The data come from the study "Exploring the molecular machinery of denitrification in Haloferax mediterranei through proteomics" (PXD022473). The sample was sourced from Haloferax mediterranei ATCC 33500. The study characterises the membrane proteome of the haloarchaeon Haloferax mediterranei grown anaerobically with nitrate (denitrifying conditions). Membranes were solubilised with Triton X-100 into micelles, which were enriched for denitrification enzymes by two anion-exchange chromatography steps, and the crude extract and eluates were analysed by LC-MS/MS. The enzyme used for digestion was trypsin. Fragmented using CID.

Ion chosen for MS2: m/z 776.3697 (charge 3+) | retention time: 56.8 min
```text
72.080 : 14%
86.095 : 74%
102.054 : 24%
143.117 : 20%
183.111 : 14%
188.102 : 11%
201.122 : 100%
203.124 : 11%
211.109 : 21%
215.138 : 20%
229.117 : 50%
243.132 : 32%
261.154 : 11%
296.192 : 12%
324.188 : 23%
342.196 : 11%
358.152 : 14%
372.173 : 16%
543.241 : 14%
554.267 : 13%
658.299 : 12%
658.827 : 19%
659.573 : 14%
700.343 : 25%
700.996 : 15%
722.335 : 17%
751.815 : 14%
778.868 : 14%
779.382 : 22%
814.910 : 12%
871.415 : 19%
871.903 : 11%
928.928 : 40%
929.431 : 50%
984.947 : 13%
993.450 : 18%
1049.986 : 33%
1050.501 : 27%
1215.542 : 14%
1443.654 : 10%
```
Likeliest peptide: EVLEDNAIEVTEDDHETLQK, probability 0.90
Backbone bonds with an ion: 7 of 19; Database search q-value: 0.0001; Measured neutral mass: 2326.087 Da; Residues the ladder does not order: E1-V2, N6-A7, E9-V10, T11-K20
Matched peaks: 72.080 immonium V, 86.095 immonium L/I, 102.054 a1, 201.122 a2, 211.109 b2-H2O, 215.138 internal-TL, 229.117 b2, 243.132 internal-LE, 324.188 b3-H2O, 342.196 b3, 722.335 y12++, 778.868 y13++, 871.415 y15++, 928.928 y16++, 929.431 y16++ 13C, 984.947 y17-NH3++, 993.450 y17++, 1049.986 y18++, 1215.542 y10, 1443.654 y12